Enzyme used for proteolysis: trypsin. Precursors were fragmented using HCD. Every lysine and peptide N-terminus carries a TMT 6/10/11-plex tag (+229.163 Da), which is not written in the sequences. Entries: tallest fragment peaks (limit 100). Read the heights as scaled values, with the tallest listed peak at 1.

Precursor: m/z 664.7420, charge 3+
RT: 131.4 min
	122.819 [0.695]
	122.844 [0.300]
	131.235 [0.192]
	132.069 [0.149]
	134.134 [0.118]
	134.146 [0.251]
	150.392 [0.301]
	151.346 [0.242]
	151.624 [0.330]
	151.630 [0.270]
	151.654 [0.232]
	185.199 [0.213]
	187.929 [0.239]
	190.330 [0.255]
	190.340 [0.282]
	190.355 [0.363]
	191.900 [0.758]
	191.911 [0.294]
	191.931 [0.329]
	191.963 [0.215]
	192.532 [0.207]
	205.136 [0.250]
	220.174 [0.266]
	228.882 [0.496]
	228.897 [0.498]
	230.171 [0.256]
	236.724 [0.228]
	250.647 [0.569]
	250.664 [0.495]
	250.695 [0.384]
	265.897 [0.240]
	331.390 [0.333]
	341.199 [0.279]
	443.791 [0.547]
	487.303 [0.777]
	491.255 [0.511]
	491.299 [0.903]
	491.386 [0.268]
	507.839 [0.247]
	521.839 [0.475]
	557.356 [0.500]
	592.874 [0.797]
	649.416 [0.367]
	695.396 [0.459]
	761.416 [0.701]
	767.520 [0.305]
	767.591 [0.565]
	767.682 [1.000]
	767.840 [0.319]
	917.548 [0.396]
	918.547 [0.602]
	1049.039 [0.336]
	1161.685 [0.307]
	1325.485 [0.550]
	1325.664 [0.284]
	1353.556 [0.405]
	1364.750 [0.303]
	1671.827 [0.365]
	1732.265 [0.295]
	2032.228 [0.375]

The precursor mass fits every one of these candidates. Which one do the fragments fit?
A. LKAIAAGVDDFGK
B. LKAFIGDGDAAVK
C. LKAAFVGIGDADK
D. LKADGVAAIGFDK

Candidate D.

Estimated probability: 0.99
Interpreted peaks: 230.171 is tag ion, 443.791 is b4^2, 491.299 is y2, 521.839 is b6^2, 557.356 is b7^2, 592.874 is b8^2, 649.416 is b9^2, 695.396 is y4